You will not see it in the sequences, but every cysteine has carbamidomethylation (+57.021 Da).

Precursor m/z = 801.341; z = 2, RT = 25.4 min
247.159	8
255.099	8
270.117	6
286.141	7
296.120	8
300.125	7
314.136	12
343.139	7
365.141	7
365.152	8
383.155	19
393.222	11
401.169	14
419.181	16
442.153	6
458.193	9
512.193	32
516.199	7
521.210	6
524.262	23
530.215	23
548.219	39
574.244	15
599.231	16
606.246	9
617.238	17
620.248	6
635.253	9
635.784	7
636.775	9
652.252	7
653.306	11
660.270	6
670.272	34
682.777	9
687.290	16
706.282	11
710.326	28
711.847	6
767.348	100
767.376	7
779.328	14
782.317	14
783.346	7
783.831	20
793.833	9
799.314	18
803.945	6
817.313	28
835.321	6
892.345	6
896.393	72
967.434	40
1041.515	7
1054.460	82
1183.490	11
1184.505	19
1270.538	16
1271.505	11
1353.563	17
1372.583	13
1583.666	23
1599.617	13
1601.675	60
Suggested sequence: ETTSESAEGGEMFAR - 99%
Theoretical neutral mass: 1600.6675 Da
Protein: Transcriptional regulator of stalk biogenesis staR (staR, A0A0H3C9J9)
Residues: 80-94
Taxon: Caulobacter vibrioides
Order not shown by the fragments: E1-T3, F13-R15
Peak identities: y3+ at 393.22; y4+ at 524.26; y5+ at 653.31; y6+ at 710.33; y7+ at 767.35; y8+ at 896.39; y9+ at 967.43; y10+ at 1054.46; y11+ at 1183.49; y12+ at 1270.54; y12++ at 635.78; b4+ at 419.18; b5+ at 548.22; b6+ at 635.25; b7+ at 706.28; b8+ at 835.32; b9+ at 892.35; y13-H2O+ at 1353.56; b3-H2O+ at 314.14; b4-H2O+ at 401.17; b5-H2O+ at 530.22; b6-H2O+ at 617.24; b8-H2O+ at 817.31; precursor+ at 1601.68

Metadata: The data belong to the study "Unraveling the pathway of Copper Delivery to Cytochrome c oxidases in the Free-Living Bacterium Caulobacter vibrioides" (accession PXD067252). Sampled organism(s): Caulobacter vibrioides NA1000. Sample conditions: strain: NA1000; material: whole cells. Peptides were produced with trypsin as the protease. Mass spectrometer used: timsTOF Pro.